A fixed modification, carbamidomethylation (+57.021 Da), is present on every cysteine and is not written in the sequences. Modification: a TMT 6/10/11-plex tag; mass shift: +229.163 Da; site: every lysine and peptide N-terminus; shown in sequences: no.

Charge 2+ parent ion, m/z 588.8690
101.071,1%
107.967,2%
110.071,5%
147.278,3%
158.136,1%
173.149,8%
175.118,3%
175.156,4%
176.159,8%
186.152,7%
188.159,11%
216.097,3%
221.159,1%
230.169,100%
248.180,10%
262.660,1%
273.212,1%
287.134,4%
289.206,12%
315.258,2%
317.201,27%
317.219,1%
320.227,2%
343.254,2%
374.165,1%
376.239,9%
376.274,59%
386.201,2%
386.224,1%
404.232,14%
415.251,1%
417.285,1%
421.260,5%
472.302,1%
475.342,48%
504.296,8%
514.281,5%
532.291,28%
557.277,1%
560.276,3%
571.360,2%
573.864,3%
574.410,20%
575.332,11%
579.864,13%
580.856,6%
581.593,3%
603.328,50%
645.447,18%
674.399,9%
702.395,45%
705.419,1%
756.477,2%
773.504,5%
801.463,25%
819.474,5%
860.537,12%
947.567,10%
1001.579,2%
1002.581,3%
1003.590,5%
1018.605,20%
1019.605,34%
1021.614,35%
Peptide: SSQAVVK, very high
PTMs: only the fixed ones; Molecular formula: C46[13C]8H95N11[15N]2O15; Calculated monoisotopic mass: 1175.7280 Da; Bond coverage: 6 of 6; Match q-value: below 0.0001; Order taken from the database: none
Marked peaks:
376.274,y1 +K
475.342,y2 +V
574.410,y3 +V
645.447,y4 +A
773.504,y5 +Q
860.537,y6 +S
317.201,b1 +S
404.232,b2 +S
532.291,b3 +Q
603.328,b4 +A
702.395,b5 +V
801.463,b6 +V
756.477,y5-NH3
386.224,b2-H2O
514.281,b3-H2O
289.206,a1
376.239,a2
504.296,a3
575.332,a4
674.399,a5
579.864,precursor-H2O^2
216.097,internal SQ
287.134,internal SQA
386.201,internal SQAV
101.071,immonium Q
230.169,intact tag

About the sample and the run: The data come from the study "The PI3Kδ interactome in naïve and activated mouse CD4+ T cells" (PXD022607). Taxon: Mus musculus. Conditions of this sample: material: CD4+ T cell blasts; extract: streptavidin affinity purification; mixed: p110δ-AviTag vs control pull-down, unstimulated vs TCR-stimulated. enzyme=trypsin. Instrument: Q Exactive Plus; fragmentation: HCD.